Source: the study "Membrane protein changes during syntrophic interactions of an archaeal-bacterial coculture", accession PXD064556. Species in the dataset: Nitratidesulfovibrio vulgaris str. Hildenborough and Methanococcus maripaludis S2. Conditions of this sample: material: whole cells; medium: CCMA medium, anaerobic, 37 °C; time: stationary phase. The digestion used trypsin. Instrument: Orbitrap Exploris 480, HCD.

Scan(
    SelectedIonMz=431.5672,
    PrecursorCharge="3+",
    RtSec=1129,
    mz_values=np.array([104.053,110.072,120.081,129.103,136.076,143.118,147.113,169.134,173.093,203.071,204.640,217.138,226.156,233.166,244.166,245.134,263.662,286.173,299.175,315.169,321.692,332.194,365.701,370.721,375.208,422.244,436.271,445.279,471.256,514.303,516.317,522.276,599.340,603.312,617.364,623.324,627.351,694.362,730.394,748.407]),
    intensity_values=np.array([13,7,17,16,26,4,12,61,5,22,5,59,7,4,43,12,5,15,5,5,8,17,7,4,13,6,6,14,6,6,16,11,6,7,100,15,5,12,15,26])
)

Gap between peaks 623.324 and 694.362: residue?
The match is alanine (A): gap 71.038, residue mass 71.037.

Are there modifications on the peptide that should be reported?
None.

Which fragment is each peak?
y1 +K: 147.113
y2 +P: 244.166
y3 +M: 375.208
y4 +F: 522.276
y5 +T: 623.324
y6 +A: 694.362
b4: 436.271
y1-H2O: 129.103
y2-H2O: 226.156
immonium M: 104.053
immonium H: 110.072
immonium F: 120.081
immonium Y: 136.076

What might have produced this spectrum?
KHGIYATFMPK
Certainty: 99%